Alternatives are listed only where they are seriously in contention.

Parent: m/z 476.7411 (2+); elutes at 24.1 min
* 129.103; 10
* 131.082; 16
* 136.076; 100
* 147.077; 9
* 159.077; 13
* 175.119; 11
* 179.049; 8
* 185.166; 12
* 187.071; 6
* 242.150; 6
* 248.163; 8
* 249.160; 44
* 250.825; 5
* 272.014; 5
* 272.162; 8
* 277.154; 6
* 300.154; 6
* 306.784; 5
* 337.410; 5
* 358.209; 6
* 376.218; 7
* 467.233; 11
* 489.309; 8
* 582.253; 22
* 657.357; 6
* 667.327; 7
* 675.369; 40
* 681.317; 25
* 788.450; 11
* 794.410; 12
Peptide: SALVDYER (prob. 99%)
Modified residues: none
Chemical formula: C41H65N11O15
Theoretical neutral mass: 951.4662 Da
Explained intensity: 50%
Bond coverage: 5 of 7
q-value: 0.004
Species: Homo sapiens
Measured neutral mass: 951.468 Da
Order not fixed by the main ion series: S1-A2, Y6-E7
Matched peaks: 136.076 immonium Y | 681.317 y5 | 582.253 y4 | 131.082 a2 | 159.077 b2 | 794.410 y6 | 175.119 y1 | 467.233 y3 | 272.162 b3

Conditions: Material from Homo sapiens was analysed. Enzyme: trypsin. MS/MS on Orbitrap Exploris 480, fragmentation by HCD.